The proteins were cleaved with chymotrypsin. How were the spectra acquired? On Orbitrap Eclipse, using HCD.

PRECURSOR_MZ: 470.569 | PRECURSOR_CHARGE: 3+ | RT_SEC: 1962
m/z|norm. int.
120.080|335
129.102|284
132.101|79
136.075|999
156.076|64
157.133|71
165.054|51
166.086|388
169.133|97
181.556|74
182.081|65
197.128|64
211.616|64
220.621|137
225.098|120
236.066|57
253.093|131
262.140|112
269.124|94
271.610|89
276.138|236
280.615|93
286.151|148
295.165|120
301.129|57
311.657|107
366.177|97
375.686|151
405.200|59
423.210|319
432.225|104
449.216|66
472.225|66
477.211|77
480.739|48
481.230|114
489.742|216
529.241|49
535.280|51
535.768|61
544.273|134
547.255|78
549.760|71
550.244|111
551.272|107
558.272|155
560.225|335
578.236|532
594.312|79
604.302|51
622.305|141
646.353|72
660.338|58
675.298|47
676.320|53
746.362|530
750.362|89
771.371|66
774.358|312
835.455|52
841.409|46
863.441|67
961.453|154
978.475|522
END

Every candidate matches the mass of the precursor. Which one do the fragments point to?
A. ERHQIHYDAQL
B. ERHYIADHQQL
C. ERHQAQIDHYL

C
Ion types: b and y; matched: 5 for A, 3 for B and 17 for C.

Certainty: confident, 99%
Assignments:
- y1, 132.101
- imm(Y), 136.075
- internal DH-CO, 225.098
- internal DH, 253.093
- b2-NH3, 269.124
- b4++, 276.138
- b2, 286.151
- y2, 295.165
- internal HY, 301.129
- b5++, 311.657
- internal IDH, 366.177
- b6++, 375.686
- b3-H2O, 405.200
- b3, 423.210
- y3, 432.225
- b8-H2O++, 480.739
- b8-NH3++, 481.230
- b8++, 489.742
- y4-H2O, 529.241
- y4, 547.255
- b9-NH3++, 549.760
- b4, 551.272
- b9++, 558.272
- a5, 594.312
- b5-H2O, 604.302
- b5, 622.305
- y5, 660.338
- b6, 750.362
- y6-NH3, 771.371
- a7, 835.455
- b7, 863.441
- b8-NH3, 961.453
- b8, 978.475